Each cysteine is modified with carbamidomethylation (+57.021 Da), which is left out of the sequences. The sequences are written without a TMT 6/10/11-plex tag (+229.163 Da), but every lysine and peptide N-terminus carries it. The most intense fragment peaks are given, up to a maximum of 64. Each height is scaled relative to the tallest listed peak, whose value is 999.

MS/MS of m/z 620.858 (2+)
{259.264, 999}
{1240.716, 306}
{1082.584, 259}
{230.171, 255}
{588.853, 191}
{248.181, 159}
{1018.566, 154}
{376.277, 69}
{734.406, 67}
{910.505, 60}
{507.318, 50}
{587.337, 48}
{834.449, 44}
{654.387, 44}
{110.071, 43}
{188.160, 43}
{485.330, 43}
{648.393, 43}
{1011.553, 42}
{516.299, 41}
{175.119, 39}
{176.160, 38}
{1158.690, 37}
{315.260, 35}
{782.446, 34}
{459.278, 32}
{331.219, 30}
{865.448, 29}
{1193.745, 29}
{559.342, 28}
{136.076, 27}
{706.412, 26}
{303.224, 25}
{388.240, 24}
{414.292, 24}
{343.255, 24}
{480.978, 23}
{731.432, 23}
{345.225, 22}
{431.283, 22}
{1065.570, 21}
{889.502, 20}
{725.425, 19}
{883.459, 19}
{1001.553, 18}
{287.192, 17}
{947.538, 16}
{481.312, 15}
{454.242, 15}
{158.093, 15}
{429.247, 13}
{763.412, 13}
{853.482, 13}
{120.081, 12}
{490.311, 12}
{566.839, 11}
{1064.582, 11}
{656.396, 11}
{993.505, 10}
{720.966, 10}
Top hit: TGAGAFMK (prob. 0.99)
Formula: C50[13C]8H95N11[15N]2O14S | Calculated mass: 1239.7051 Da | Intensity explained: 32% | Backbone bonds with an ion: 7 of 7 | From protein: Pyrimidine-nucleoside phosphorylase (pdp, P39142) | Location: 202-209 | Species: Bacillus subtilis
Peak labels: 120.081 imm(F), 230.171 cleaved tag, 303.224 a1, 331.219 b1, 376.277 y1, 388.240 b2, 431.283 a3, 459.278 b3, 507.318 y2, 516.299 b4, 559.342 a5, 587.337 b5, 654.387 y3, 706.412 a6, 725.425 y4, 734.406 b6, 782.446 y5, 853.482 y6, 865.448 b7, 910.505 y7, 1240.716 precursor

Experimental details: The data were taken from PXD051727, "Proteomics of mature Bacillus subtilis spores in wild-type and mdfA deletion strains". The analysed material came from Bacillus subtilis PY79. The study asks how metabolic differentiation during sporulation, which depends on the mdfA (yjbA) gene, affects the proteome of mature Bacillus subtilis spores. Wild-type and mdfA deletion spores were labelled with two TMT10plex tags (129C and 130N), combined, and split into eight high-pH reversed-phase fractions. Sample conditions: strain: PY79; material: mature spores; extract: high pH reversed-phase peptide fraction; fraction: 7. Protease: trypsin. Data acquired on Orbitrap Fusion.